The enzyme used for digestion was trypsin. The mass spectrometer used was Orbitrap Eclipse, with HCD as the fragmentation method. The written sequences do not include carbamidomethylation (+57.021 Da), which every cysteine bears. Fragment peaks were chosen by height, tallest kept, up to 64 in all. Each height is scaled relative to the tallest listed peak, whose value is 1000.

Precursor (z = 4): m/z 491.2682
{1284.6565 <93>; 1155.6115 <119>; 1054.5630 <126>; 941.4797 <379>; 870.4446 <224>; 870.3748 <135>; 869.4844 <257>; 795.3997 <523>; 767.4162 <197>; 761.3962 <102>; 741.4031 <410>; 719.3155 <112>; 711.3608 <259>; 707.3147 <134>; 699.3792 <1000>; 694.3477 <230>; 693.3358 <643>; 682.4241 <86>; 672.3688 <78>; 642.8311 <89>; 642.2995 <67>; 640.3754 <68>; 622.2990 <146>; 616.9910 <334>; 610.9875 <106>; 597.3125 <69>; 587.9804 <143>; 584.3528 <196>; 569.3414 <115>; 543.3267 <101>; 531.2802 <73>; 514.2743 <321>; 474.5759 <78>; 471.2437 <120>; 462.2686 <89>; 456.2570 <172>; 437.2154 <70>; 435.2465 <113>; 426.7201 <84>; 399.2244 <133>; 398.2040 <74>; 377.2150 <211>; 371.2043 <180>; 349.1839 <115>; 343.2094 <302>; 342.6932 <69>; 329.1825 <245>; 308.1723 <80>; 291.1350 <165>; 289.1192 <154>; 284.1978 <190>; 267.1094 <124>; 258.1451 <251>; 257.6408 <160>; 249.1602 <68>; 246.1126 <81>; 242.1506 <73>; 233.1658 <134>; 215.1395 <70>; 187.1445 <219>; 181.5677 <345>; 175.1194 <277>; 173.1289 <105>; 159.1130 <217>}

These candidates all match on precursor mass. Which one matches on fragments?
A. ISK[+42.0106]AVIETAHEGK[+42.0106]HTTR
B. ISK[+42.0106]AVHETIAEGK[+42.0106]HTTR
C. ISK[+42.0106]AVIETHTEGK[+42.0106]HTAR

B: ISK[+42.0106]AVHETIAEGK[+42.0106]HTTR. Matched b and y fragment ions: 13 for A, 19 for B and 8 for C.

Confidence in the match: fairly high, 85%
Identified fragments:
a2: 173.13
y1: 175.12
y4^2+: 257.64
AVH internal: 308.17
SK[+42.0106]A internal: 329.18
y5^2+: 342.69
y6^2+: 371.20
y3: 377.22
y7-H2O^2+: 426.72
AVHE internal: 437.22
y8^2+: 471.24
y12^3+: 474.58
y4: 514.27
y14^3+: 531.28
y15^3+: 587.98
y16^3+: 616.99
y11^2+: 642.83
y12^2+: 711.36
y6: 741.40
y7: 870.44
y8: 941.48
y9: 1054.56
y10: 1155.61
y11: 1284.66